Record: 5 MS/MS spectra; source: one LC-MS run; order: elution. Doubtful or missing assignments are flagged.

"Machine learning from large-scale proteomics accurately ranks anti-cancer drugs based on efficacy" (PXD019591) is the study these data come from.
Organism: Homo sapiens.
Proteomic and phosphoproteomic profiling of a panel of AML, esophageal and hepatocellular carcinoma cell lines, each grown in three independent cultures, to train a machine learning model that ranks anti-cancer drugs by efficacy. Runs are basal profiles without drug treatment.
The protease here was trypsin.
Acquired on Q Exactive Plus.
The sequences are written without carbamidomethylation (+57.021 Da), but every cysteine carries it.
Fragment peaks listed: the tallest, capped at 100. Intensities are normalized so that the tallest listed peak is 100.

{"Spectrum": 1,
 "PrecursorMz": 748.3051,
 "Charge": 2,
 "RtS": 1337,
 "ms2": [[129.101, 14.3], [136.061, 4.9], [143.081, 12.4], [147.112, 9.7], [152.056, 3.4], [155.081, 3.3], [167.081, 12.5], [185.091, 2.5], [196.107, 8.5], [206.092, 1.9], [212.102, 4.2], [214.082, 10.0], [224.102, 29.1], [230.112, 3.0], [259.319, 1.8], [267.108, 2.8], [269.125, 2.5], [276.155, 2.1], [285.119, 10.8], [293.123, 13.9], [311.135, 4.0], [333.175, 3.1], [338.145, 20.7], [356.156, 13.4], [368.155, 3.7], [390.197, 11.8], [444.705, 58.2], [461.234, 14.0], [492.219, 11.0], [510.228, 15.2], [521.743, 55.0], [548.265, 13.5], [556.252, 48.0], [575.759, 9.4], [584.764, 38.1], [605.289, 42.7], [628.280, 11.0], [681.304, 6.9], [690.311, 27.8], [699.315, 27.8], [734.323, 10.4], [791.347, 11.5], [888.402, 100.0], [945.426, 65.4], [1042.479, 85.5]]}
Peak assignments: y1 = 147.112; y2 = 276.155; y3 = 333.175; y4 = 390.197; y5 = 461.234; y6 = 548.265; y7 = 605.289; y8 = 734.323; y9 = 791.347; y10 = 888.402; y10++ = 444.705; y11 = 945.426; y12 = 1042.479; y12++ = 521.743; b2 = 143.081; b3 = 230.112; y1-H2O = 129.101; y13-H3PO4++ = 556.252; y14-H3PO4++ = 584.764; y15-H3PO4++ = 628.280; b3-H2O = 212.102; b4-H2O = 269.125; b5-H3PO4 = 356.156; b7-H3PO4 = 510.228; precursor-H3PO4++ = 699.315; PG internal = 155.081
Best candidate: AASGS(ph)PGPGEGSAGGEK
Probability: 0.99

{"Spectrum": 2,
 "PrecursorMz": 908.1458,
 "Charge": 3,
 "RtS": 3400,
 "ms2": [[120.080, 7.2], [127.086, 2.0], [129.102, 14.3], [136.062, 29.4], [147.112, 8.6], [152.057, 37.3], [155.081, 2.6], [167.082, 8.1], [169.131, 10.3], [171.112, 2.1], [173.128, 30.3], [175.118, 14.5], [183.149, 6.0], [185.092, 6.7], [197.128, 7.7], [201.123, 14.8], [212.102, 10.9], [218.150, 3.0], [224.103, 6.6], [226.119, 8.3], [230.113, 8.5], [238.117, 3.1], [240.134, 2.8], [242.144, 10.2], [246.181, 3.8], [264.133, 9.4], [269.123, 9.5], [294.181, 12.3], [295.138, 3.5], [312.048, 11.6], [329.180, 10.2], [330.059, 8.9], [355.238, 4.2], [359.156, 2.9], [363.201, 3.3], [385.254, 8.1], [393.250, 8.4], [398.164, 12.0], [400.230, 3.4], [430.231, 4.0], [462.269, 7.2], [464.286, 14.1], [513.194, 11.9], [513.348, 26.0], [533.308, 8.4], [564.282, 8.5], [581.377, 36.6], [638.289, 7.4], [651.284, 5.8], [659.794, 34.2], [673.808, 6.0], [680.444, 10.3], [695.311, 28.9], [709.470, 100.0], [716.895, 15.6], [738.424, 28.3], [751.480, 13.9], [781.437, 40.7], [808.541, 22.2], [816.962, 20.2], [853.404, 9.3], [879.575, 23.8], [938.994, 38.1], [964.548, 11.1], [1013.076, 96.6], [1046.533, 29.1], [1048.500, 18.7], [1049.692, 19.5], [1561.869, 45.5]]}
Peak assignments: y1 = 147.112; y4 = 513.348; y6 = 709.470; y6++ = 355.238; y7 = 808.541; y8 = 879.575; y10 = 1049.692; y15 = 1561.869; y15++ = 781.437; y16++ = 816.962; y19++ = 964.548; y20++ = 1013.076; b2 = 201.123; b3 = 329.180; b4 = 430.231; y1-H2O = 129.102; a2 = 173.128; PG-CO internal = 127.086; PG internal = 155.081; SP-H2O internal = 167.082; VA internal = 171.112; SP internal = 185.092; PV internal = 197.128; QT-H2O internal = 212.102; APG internal = 226.119; QT internal = 230.113; PGN internal = 269.123; PPV internal = 294.181; PPVV internal = 393.250; PGNE internal = 398.164; PPVVA internal = 464.286; PGNEN(deam) internal = 513.194
Best candidate: SLQTT(ph)SPPVVAPGNEN(deam)GLAVPVPLRK
Probability: 0.80
Alternatives: SLQTT(ph)SPPVVAPGN(deam)ENGLAVPVPLRK 0.10

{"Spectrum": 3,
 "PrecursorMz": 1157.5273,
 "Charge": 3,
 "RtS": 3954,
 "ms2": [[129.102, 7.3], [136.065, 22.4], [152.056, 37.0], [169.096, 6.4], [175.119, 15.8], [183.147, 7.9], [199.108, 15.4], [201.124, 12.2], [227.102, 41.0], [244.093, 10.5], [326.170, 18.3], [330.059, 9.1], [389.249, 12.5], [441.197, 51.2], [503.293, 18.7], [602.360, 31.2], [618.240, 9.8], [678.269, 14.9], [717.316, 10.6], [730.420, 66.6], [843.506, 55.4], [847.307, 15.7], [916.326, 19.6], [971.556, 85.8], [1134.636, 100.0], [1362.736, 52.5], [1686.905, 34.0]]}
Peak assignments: y1 = 175.119; y3 = 389.249; y4 = 503.293; y5 = 602.360; y6 = 730.420; y7 = 843.506; y8 = 971.556; y9 = 1134.636; y11 = 1362.736; b6 = 618.240; b9 = 847.307; b2-NH3 = 169.096; b10-H3PO4 = 916.326; b14-H3PO4++ = 678.269; TP internal = 199.108; PE internal = 227.102; QD internal = 244.093; PEV internal = 326.170; PEVD internal = 441.197
Best candidate: KGSDDDGGDS(ph)PVQDIDTPEVDLYQLQVNTLR selected as M+1
Probability: 0.85

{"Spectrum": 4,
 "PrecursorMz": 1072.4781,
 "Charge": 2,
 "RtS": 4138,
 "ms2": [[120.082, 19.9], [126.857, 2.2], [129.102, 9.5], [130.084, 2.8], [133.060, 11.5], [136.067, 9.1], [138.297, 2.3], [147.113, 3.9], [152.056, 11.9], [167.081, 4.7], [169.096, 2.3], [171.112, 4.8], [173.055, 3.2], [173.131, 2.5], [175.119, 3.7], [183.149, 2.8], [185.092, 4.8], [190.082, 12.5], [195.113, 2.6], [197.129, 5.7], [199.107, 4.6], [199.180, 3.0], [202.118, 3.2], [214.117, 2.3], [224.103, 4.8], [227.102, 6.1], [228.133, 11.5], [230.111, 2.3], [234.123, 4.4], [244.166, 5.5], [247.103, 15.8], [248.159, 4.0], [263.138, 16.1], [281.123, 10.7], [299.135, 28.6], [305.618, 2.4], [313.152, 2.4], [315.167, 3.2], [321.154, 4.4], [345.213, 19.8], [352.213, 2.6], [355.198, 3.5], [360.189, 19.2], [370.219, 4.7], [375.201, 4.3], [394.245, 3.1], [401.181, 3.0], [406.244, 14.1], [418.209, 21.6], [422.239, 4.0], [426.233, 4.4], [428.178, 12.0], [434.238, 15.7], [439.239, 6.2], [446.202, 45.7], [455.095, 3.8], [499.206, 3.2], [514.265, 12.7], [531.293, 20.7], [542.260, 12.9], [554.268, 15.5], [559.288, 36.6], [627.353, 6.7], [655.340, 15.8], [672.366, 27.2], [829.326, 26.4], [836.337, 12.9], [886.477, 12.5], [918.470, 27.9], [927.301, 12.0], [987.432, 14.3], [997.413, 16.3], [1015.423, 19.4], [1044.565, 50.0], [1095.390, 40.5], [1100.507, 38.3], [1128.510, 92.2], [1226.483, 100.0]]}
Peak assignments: y1 = 133.060; y2 = 190.082; y3 = 247.103; y4 = 360.189; y9 = 918.470; b3 = 370.219; b7 = 927.301; b10 = 1226.483; b14++ = 836.337; y2-NH3 = 173.055; b4-H3PO4 = 439.239; b5-H3PO4 = 554.268; b7-H3PO4 = 829.326; b9-H3PO4 = 1015.423; b9-H2O = 1095.390; b10-H3PO4 = 1128.510; PS-H2O internal = 167.081; LG internal = 171.112; PS internal = 185.092; VN internal = 214.117; LGG internal = 228.133; PSN-H2O internal = 281.123; PSN internal = 299.135; NFL internal = 375.201; PSNF internal = 446.202; PSNFL internal = 559.288; PSNFLL internal = 672.366; imm. F = 120.082
Best candidate: RVNS(ph)DCDSVLPSNFLLGGN
Probability: 0.99

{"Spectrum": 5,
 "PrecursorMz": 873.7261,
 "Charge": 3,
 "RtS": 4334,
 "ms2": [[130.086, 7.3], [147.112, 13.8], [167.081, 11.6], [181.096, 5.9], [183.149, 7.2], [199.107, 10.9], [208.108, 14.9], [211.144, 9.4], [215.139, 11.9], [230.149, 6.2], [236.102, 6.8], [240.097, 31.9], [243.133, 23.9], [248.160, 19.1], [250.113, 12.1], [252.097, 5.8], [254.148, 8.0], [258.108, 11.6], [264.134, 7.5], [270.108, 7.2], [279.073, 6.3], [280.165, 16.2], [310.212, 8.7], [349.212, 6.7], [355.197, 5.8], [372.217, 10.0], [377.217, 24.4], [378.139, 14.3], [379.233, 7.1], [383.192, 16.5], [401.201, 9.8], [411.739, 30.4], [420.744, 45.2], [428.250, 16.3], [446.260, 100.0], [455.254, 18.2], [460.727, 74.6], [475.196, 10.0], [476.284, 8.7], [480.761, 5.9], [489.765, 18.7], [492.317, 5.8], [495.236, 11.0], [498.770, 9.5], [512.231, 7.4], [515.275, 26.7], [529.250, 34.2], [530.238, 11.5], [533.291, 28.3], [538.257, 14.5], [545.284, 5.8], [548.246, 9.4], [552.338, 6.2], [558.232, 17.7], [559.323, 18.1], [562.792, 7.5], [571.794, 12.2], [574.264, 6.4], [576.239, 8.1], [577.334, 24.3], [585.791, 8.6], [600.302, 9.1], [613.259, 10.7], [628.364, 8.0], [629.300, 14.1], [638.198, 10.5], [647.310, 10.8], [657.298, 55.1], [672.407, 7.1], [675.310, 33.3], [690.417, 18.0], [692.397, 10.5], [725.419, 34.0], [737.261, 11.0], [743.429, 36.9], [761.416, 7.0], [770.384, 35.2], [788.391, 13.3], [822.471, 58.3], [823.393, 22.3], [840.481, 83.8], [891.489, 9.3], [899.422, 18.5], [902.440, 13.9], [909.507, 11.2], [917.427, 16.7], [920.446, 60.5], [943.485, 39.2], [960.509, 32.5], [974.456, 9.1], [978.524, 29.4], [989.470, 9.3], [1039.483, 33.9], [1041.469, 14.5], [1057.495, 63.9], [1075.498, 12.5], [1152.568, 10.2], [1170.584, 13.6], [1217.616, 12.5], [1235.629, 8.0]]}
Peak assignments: y1 = 147.112; y2 = 248.160; y4 = 446.260; y5 = 613.259; y7 = 823.393; y8 = 920.446; y8++ = 460.727; b2 = 199.107; b5 = 576.239; b6 = 675.310; b7 = 788.391; b8 = 917.427; b9 = 974.456; y1-NH3 = 130.086; y2-H2O = 230.149; y4-H2O = 428.250; y6-H3PO4 = 628.364; y7-H3PO4 = 725.419; y8-H3PO4 = 822.471; y8-H2O = 902.440; y8-H3PO4++ = 411.739; y9-H3PO4 = 909.507; y9-H2O = 989.470; y9-H3PO4++ = 455.254; y9-H2O++ = 495.236; y10-H3PO4++ = 498.770; b2-H2O = 181.096; b5-H2O = 558.232; b6-H3PO4 = 577.334; b6-H2O = 657.298; b7-H3PO4 = 690.417; b7-H2O = 770.384; b8-H2O = 899.422; b10-H3PO4 = 1057.495; b11-H3PO4 = 1170.584; a5 = 548.246; a6 = 647.310; PL-CO internal = 183.149; PL internal = 211.144; LE-CO internal = 215.139; EQ-H2O internal = 240.097; LE internal = 243.133; EQ internal = 258.108; PLV internal = 310.212; S(ph)PL internal = 378.139; PS(ph)PL internal = 475.196; PLVLE internal = 552.338; PS(ph)PLV internal = 574.264
Best candidate: TPS(ph)PLVLEGT(ph)IEQSSPPLS(ph)PTTK
Probability: 0.30
Alternatives: T(ph)PSPLVLEGT(ph)IEQSSPPLS(ph)PTTK 0.25; TPS(ph)PLVLEGTIEQS(ph)SPPLS(ph)PTTK 0.25; TPS(ph)PLVLEGTIEQSS(ph)PPLS(ph)PTTK 0.10